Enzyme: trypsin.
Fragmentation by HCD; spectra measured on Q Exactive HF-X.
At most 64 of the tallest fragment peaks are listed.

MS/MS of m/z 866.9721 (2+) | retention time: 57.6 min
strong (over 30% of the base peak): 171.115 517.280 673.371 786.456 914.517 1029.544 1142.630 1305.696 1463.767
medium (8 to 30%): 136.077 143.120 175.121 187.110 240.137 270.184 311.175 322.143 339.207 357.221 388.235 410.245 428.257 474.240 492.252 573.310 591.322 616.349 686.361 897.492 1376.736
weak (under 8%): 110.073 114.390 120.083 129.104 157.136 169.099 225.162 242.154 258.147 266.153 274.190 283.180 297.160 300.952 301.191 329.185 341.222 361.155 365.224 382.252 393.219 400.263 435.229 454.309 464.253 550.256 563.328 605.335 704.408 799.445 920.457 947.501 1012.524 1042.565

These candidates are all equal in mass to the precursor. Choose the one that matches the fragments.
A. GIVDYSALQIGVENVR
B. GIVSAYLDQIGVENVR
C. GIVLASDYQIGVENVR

B, GIVSAYLDQIGVENVR.

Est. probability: 90%
Labelled peaks: 175.12 y1, 274.19 y2, 388.24 y3, 517.28 y4, 616.35 y5, 673.37 y6, 786.46 y7, 914.52 y8, 1029.54 y9, 1142.63 y10, 1305.70 y11, 1376.74 y12, 1463.77 y13, 171.12 b2, 270.18 b3, 357.22 b4, 428.26 b5, 591.32 b6, 704.41 b7, 947.50 b9, 897.49 y8-17, 1012.52 y9-17, 339.21 b4-18, 410.25 b5-18, 573.31 b6-18, 1042.57 b10-18, 143.12 a2, 400.26 a5, 563.33 a6, 169.10 int(VS-18), 187.11 int(VS), 240.14 int(VSA-18), 242.15 int(QI), 258.15 int(VSA), 322.14 int(SAY), 435.23 int(SAYL), 136.08 immonium Y